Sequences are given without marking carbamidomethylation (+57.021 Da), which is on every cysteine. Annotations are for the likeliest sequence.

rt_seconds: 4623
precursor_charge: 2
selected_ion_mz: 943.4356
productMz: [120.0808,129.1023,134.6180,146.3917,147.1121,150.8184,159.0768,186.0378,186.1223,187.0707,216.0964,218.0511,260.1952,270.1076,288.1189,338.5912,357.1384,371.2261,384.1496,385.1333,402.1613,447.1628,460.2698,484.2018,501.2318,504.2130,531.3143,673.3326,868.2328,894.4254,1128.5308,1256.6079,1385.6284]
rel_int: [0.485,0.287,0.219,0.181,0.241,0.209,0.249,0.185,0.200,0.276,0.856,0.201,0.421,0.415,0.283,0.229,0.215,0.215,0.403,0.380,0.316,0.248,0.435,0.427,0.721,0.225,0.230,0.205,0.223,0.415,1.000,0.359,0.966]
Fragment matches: 147.1121 (y1), 260.1952 (y2), 460.2698 (y4), 531.3143 (y5), 894.4254 (y8), 1128.5308 (y10), 1256.6079 (y11), 1385.6284 (y12), 187.0707 (b2), 288.1189 (b3), 402.1613 (b4), 501.2318 (b5), 129.1023 (y1-H2O), 371.2261 (y3-H2O), 270.1076 (b3-H2O), 384.1496 (b4-H2O), 385.1333 (b4-NH3), 484.2018 (b5-NH3), 159.0768 (a2), 216.0964 (int. TN), 120.0808 (imm(F))
Peptide: N(+0.98)ATNVEQSFMTMAAEIK
ID confidence: 98%
Precursor mass error: -1.6 ppm
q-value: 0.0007
Taxon: Homo sapiens
Neutral mass: 1884.857 Da
Order taken from the database: N1-A2, S8-F9, M10-M12, A14-E15

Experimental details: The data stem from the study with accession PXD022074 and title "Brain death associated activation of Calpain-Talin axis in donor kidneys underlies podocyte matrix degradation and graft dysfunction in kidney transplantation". The sample was prepared from Homo sapiens. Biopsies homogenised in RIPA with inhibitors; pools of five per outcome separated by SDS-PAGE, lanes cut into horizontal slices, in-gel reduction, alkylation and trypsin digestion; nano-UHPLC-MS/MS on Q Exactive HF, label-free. Recorded for this sample: run type: fraction series; material: kidney cortex biopsy, pooled; fraction: gel slice 20. The proteins underwent trypsin digestion. What were the spectra measured on? Q Exactive HF.